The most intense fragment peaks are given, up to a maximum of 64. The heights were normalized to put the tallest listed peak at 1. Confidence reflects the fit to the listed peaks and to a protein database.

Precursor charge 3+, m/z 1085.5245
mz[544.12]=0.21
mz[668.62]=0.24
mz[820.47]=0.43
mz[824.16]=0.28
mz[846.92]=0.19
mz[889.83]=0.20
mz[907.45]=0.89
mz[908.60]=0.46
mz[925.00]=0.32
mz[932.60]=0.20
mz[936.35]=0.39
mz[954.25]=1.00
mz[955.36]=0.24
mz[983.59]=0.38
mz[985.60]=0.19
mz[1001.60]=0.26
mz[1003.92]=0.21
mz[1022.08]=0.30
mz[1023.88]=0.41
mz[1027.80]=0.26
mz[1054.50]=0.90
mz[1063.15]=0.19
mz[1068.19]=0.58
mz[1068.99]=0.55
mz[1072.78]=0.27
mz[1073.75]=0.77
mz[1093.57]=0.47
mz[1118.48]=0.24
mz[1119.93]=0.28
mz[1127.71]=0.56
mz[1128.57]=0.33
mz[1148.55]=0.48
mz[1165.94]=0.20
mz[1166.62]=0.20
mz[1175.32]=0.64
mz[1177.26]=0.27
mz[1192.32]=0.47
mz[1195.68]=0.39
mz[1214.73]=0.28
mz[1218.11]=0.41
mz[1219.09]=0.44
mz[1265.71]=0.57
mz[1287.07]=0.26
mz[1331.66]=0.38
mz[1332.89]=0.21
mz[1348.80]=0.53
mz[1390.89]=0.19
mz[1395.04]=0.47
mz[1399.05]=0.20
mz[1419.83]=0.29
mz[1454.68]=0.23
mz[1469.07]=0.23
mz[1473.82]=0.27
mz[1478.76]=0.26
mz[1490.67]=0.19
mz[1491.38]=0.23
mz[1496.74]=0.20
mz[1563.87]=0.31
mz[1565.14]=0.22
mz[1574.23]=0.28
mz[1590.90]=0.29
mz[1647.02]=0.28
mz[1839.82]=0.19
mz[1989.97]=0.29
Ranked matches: {"GLETGTTNNIFTVQSTPVEATWSGSNNTATR": "very likely, 90%"}
Formula: C137H216N40O52
Theoretical neutral mass: 3253.5487 Da
Mass error: +0.9 ppm
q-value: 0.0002
Order taken from the database: G1-G5, T6-I10, P17-E19, A20-T21, G24-T28, T30-R31
Explained peaks: [(954.25, "y18^2+"), (1054.50, "y20^2+"), (907.45, "y9"), (1265.71, "y12"), (1127.71, "y21^2+"), (1348.80, "b13 or y25^2+"), (1148.55, "b11"), (1093.57, "y10"), (908.60, "y9 isotope"), (820.47, "y8"), (1218.11, "b23^2+"), (983.59, "b10-H2O"), (1563.87, "b15"), (1022.08, "b20-H2O^2+"), (1590.90, "y15"), (1989.97, "b19"), (824.16, "b16-H2O^2+"), (1072.78, "b21-H2O^2+"), (1001.60, "b10"), (1454.68, "b28^2+"), (1003.92, "y19^2+"), (889.83, "y17^2+"), (1399.05, "y26^2+"), (1490.67, "b29^2+")]

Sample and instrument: Organisms in this study: Bathymodiolus thermophilus and Bathymodiolus azoricus. The sample: material: gill tissue. Enzyme: trypsin. Fragment tolerance: 0.5 m/z.